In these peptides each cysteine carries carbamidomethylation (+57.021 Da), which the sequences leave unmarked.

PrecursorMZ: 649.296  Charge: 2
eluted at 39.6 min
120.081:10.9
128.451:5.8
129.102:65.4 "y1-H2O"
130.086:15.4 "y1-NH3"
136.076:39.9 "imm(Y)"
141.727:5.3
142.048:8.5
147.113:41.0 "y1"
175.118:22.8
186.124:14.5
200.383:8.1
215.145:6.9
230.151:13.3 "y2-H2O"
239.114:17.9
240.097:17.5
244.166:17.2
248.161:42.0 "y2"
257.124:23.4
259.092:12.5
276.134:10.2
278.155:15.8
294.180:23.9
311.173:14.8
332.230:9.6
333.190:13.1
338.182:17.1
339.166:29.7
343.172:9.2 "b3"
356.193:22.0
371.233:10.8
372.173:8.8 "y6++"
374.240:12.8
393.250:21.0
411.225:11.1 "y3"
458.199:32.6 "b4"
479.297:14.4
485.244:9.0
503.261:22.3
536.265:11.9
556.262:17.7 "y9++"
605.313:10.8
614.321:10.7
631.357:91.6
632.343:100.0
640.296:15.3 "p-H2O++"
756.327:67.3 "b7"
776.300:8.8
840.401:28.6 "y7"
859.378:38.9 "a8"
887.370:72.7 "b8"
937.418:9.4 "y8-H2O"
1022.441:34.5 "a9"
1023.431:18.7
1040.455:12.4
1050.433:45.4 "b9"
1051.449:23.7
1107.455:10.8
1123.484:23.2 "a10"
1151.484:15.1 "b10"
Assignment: ADRDPSNMYTK (0.99)
Formula: C53H84N16O20S | Monoisotopic mass: 1296.5769 Da | Matched intensity: 47% | Bond coverage: 8 of 10 | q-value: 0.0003 | Organism: Homo sapiens | Residues whose order the peaks leave open: A1-D2, S6-N7

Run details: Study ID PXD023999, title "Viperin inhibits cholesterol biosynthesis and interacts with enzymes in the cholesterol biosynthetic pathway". Sample origin: Homo sapiens. The study asks how the antiviral protein viperin affects cholesterol biosynthesis and which proteins it binds. FLAG-tagged viperin or empty vector was expressed in HEK293T cells, and anti-FLAG immunoprecipitates were analysed by label-free proteomics in triplicate to define the viperin interactome. Enzyme used for proteolysis: trypsin. Run on Orbitrap Fusion, fragmented with HCD.